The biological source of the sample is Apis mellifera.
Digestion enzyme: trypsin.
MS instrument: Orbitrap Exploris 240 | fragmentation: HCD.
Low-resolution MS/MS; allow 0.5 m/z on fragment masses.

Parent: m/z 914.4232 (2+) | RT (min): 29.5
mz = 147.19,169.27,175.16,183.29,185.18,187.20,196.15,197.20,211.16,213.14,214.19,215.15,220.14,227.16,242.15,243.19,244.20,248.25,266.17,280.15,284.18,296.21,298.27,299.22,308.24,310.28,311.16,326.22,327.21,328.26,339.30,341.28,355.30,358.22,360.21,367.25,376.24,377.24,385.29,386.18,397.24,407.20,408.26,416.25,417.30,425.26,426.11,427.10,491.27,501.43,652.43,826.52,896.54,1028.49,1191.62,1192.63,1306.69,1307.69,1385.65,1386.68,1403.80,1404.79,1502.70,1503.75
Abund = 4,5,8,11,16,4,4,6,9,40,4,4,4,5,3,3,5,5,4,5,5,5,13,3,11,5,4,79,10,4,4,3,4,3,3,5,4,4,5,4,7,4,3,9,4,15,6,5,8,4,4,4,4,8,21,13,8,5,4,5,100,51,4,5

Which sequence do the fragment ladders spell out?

Precursor m/z 914.4232, charge 2+, neutral mass 1826.832 Da.

y series, C-terminal residue first, counted from water plus a proton (19.018):
y1 175.16: +156.14 = R
y3 377.24: +202.08 = a gap (could be A + M, or C + V, or D + S, or T + T, in either order)
y5 652.43: +275.19 = a gap (could be F + K/Q, or K/Q + M(+15.99), in either order)
y7 826.52: +174.09 = a gap (could be A + C, or S + S, in either order)
y9 1028.49: +201.97 = a gap (could be A + M, or C + V, or D + S, or T + T, in either order)
y10 1191.62: +163.13 = Y
y11 1306.69: +115.07 = D
y12 1403.80: +97.11 = P
y13 1502.70: +98.90 = V
Beyond the last y ion, up to the whole peptide (MH+): 325.14 = an open gap

b ladder (N-terminus first), start = proton (1.007):
b2 213.14: +212.13 = a gap (could be D + P, or L/I + V, in either order)
b3 326.22: +113.08 = L/I
b4 425.26: +99.04 = V

Putting the steps together: <gap 212.13>LVPDY<gap 201.97><gap 174.09><gap 275.19><gap 202.08>R. This is not a full sequence. Any L could be I.

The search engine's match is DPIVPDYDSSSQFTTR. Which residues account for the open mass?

- DP: calculated 212.080, observed 212.13
- DS: calculated 202.059, observed 201.97
- SS: calculated 174.064, observed 174.09
- QF: calculated 275.127, observed 275.19
- TT: calculated 202.095, observed 202.08
Whole peptide: calculated 1826.832 Da, measured 1826.832.

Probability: 0.99
Matched peaks: 175.16 (y1), 377.24 (y3), 652.43 (y5), 826.52 (y7), 1028.49 (y9), 1191.62 (y10), 1306.69 (y11), 1403.80 (y12), 1502.70 (y13), 213.14 (b2), 326.22 (b3), 425.26 (b4), 360.21 (y3-NH3), 896.54 (y8-NH3), 1385.65 (y12-H2O), 1386.68 (y12-NH3), 196.15 (b2-NH3), 308.24 (b3-H2O), 407.20 (b4-H2O), 185.18 (a2), 298.27 (a3), 397.24 (a4), 426.11 (b4 13C), 1192.63 (y10 13C), 1307.69 (y11 13C), 1404.79 (y12 13C)